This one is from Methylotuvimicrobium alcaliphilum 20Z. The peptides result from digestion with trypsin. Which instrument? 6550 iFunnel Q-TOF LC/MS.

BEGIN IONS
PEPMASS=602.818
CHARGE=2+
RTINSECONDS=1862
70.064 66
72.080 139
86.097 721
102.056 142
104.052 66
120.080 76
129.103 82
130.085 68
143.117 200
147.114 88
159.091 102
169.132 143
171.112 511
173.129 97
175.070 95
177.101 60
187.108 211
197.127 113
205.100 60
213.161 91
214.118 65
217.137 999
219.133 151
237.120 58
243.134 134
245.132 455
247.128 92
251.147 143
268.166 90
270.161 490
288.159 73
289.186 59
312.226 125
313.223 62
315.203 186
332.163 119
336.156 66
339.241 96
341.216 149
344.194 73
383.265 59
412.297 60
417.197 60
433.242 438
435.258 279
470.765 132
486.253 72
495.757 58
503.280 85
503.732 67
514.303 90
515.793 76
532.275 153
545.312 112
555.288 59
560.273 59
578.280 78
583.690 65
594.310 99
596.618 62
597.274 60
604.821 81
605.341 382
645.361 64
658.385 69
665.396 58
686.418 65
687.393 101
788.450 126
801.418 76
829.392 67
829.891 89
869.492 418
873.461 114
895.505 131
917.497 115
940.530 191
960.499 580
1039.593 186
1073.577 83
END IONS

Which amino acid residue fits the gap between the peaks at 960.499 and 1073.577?
The spacing comes out at 113.078. That corresponds to leucine or isoleucine (L/I), residue mass 113.084.

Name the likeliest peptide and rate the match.
1) MISDILQDAAK (probable)

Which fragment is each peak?
86.097: immonium L/I, 104.052: immonium M, 129.103: y1-H2O, 130.085: y1-NH3, 147.114: y1, 217.137: a2, 245.132: b2, 289.186: y3, 332.163: b3, 532.275: y5, 560.273: b5, 594.310: parent-NH3(2+), 645.361: y6, 801.418: b7, 873.461: y8, 960.499: y9, 1073.577: y10

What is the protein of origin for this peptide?
Ribosome-recycling factor (frr, G4T1V1), residues 1 to 11.

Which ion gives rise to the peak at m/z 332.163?
At m/z 332.163: b3, corresponding to the first 3 residues (MIS), charge 1+.